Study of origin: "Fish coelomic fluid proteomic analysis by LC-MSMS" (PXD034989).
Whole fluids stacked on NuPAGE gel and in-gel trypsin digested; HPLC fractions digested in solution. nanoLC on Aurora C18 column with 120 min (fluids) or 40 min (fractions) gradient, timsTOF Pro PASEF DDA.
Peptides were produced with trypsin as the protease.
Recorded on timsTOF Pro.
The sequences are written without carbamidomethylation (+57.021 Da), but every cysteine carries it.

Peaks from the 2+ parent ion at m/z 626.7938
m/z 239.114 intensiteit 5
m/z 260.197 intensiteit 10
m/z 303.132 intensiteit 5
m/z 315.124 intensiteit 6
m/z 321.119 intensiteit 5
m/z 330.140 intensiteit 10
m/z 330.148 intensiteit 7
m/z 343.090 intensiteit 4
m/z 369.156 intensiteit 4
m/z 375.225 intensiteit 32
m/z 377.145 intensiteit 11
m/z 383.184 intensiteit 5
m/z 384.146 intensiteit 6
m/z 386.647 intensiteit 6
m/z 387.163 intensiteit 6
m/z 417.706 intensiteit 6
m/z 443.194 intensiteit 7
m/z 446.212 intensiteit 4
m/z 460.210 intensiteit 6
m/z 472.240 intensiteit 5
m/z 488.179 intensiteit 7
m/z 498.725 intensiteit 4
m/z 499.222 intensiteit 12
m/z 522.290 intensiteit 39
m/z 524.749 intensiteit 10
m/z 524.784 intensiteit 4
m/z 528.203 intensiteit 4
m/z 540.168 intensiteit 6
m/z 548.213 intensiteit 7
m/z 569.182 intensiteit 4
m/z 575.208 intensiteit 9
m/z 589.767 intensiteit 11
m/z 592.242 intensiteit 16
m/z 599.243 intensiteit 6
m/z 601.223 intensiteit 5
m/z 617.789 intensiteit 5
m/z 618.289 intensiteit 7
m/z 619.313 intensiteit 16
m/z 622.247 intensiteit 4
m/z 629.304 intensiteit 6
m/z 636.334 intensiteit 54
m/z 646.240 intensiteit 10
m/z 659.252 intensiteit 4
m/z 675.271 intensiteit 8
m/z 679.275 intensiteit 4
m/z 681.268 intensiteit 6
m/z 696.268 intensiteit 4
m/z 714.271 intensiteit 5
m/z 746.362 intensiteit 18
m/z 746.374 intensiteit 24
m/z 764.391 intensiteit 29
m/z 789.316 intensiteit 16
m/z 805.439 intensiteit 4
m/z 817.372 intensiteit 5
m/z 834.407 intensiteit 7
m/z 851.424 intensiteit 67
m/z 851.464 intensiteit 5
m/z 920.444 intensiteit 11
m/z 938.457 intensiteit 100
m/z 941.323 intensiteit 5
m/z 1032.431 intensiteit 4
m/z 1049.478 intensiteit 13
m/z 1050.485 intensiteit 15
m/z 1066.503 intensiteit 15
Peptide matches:
1) GEQSSQNFDIK - very high, 99%
Theoretical neutral mass: 1251.5731 Da; Precursor error: -0.1 ppm; Observed mass: 1251.573 Da
Marked peaks: y(2) at 260.197, b(3) at 315.124, SQN internal at 330.140, y(3) at 375.225, NFD internal at 377.145, b(4)-H2O at 384.146, y(7)-NH3^2 at 417.706, y(4) at 522.290, y(9)-H2O^2 at 524.749, y(10)-NH3^2 at 589.767, b(6)-H2O at 599.243, p-H2O^2 at 617.789, p-NH3^2 at 618.289, y(5)-NH3 at 619.313, y(5) at 636.334, b(7)-NH3 at 714.271, y(6)-H2O at 746.374, y(6) at 764.391, y(7)-NH3 at 834.407, y(7) at 851.424, y(8)-H2O at 920.444, y(8) at 938.457, y(9)-NH3 at 1049.478, y(9)-NH3 13C at 1050.485, y(9) at 1066.503